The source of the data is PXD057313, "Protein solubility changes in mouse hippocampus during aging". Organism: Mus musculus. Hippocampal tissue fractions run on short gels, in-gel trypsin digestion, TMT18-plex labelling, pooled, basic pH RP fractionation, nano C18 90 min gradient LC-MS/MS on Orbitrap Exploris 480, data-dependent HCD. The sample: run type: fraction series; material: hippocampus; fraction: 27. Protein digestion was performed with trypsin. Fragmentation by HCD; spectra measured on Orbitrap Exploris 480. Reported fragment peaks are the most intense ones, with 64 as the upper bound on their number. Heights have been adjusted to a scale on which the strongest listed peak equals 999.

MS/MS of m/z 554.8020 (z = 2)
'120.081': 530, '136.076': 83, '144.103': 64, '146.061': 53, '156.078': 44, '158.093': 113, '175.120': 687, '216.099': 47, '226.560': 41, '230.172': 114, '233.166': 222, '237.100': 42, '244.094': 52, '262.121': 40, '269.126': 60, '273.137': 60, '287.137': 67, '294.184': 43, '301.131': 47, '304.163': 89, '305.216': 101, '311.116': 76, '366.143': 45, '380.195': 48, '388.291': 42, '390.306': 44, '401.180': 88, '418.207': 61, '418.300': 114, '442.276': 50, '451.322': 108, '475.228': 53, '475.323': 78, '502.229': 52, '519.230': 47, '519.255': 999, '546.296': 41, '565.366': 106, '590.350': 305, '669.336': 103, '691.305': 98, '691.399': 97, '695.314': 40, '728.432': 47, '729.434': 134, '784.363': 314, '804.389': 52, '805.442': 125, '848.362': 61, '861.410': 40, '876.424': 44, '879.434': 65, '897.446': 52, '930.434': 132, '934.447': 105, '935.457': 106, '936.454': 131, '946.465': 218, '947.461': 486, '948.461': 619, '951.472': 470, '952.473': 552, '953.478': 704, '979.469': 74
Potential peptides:
  (tmtpro)-LGDTNER, probability 99%
Mods: a TMTpro tag on the N-terminus | Formula: C39[13C]7H78N12[15N]2O17 | Calculated mass: 1107.5845 Da | Precursor mass error: +4.5 ppm | Matched intensity: 32% | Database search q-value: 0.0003 | Source protein: Large ribosomal subunit protein bL17m (Mrpl17, Q9D8P4)
Ion assignments: 158.093: y1-NH3 | 175.120: y1 | 287.137: y2-NH3 | 304.163: y2 | 305.216: whole tag | 390.306: a1 | 401.180: y3-NH3 | 418.207: y3 | 418.300: b1 | 475.323: b2 | 502.229: y4-NH3 | 519.255: y4 | 590.350: b3 | 691.305: y6 | 691.399: b4 | 805.442: b5